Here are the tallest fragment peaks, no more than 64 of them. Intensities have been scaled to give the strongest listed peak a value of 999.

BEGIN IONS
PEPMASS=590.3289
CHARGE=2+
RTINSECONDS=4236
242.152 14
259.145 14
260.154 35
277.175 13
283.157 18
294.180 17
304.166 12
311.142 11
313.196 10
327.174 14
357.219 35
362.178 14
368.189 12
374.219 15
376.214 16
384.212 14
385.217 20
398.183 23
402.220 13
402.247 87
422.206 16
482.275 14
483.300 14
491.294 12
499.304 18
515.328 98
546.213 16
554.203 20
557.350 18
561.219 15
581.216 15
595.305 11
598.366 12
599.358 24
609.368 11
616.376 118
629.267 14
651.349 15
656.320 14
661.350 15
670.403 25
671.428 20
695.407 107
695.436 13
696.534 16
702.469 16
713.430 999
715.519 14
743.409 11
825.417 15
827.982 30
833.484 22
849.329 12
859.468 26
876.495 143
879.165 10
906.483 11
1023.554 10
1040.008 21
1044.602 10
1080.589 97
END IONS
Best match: VGFYPTLLGGR
How sure: firm, 99%
PTMs: none
Elemental formula: C56H86N14O14
Monoisotopic mass: 1178.6448 Da
Share of listed intensity explained: 71%
Bond coverage: 7 of 10
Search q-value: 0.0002
Residues the ladder does not order: L8-R11
Assignments: 402.25 [y4+], 515.33 [y5+], 616.38 [y6+], 713.43 [y7+], 357.22 [y7++], 876.50 [y8+], 1023.55 [y9+], 1080.59 [y10+], 304.17 [b3+], 385.22 [y4-NH3+], 598.37 [y6-H2O+], 599.36 [y6-NH3+], 695.41 [y7-H2O+], 859.47 [y8-NH3+]

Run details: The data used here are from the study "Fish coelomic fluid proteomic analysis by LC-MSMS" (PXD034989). Proteins were subjected to digestion with trypsin. Instrument for these spectra: timsTOF Pro.